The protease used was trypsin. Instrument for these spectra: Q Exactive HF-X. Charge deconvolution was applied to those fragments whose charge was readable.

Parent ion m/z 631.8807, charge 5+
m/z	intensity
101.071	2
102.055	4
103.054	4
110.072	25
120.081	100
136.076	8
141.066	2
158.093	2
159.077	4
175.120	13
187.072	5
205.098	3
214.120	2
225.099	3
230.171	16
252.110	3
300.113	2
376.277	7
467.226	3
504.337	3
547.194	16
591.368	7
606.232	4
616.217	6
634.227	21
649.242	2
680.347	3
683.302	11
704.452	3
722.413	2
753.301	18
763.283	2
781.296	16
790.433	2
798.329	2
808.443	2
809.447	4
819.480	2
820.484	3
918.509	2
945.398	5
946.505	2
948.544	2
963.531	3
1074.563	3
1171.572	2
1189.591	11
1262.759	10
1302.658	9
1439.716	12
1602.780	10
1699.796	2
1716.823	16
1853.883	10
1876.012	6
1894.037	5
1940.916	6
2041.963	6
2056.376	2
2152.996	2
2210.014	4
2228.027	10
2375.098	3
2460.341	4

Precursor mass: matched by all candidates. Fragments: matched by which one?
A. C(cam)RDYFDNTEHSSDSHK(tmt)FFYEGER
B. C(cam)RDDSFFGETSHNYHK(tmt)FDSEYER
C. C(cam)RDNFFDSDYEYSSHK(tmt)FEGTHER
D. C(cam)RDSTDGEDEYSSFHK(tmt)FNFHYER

Candidate B. A count of matched b and y ions gives 1 for A, 17 for B, 1 for C and 2 for D.

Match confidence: 99%
Identified fragments:
- 102.06: E immonium
- 110.07: H immonium
- 120.08: F immonium
- 136.08: Y immonium
- 158.09: y1-NH3
- 159.08: internal GE-CO
- 175.12: y1
- 187.07: internal GE
- 205.10: internal FG
- 225.10: internal SH
- 230.17: whole tag
- 252.11: internal HN
- 300.11: b2-NH3
- 467.23: y3
- 547.19: b4
- 606.23: a5
- 616.22: b5-H2O
- 634.23: b5
- 683.30: y5
- 753.30: a6
- 763.28: b6-H2O
- 781.30: b6
- 798.33: y6
- 945.40: y7
- 1302.66: y8
- 1439.72: y9
- 1602.78: y10
- 1699.80: y11-NH3
- 1716.82: y11
- 1853.88: y12
- 1940.92: y13
- 2041.96: y14
- 2153.00: y15-H2O
- 2210.01: y16-H2O
- 2228.03: y16
- 2375.10: y17